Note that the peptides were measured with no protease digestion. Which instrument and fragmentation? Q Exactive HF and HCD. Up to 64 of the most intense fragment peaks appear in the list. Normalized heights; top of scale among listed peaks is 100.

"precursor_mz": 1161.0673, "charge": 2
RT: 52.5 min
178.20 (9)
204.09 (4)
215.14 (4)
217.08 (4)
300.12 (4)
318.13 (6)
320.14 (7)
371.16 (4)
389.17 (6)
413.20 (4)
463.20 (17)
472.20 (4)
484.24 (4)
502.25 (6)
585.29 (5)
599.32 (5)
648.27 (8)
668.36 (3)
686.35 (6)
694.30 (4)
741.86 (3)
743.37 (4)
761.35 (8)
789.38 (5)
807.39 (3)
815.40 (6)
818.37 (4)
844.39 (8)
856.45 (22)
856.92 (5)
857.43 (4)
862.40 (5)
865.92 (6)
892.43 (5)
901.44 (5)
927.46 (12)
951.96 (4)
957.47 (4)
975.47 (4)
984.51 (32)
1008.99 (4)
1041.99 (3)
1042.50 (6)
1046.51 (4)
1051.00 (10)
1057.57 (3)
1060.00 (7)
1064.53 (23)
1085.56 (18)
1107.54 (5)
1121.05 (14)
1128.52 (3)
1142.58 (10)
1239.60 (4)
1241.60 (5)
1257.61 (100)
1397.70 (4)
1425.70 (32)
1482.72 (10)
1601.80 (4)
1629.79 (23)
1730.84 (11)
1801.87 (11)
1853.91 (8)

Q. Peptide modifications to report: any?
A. No, none.

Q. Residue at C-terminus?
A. Alanine, i.e. A.

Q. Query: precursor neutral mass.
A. From (m/z − 1.00728) × 2 we get 2320.120 Da.

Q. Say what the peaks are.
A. 1064.53 [y11], 599.32 [b5], 686.35 [b6], 743.37 [b7], 856.45 [b8], 984.51 [b9], 1085.56 [b10], 1142.58 [b11], 1257.61 [b12], 1425.70 [b14], 1482.72 [b15], 741.86 [b15++], 1629.79 [b16], 815.40 [b16++], 1730.84 [b17], 865.92 [b17++], 1801.87 [b18], 901.44 [b18++], 951.96 [b19++], 1060.00 [b21++], 502.25 [y5-H2O], 1046.51 [y11-H2O], 1239.60 [b12-H2O], 856.92 [b17-H2O++], 892.43 [b18-H2O++], 1051.00 [b21-H2O++], 1107.54 [b22-H2O++], 1057.57 [a10], 1397.70 [a14], 1601.80 [a16], 215.14 [internal-TL], 217.08 [internal-TD], 300.12 [internal-TDT-H2O], 318.13 [internal-TDT], 371.16 [internal-TGDP], 389.17 [internal-TATD]

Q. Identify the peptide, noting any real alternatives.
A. LVDRDSGLQTGDPAGFTATDTLA
Confidence: high, 99%
Competing matches: none

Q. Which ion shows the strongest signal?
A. It is b12 at m/z 1257.61: the first 12 residues (LVDRDSGLQTGD), charge 1+.

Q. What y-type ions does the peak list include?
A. y11.

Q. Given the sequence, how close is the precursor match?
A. By calculation the m/z is 1161.0664, which means an error of +0.8 ppm.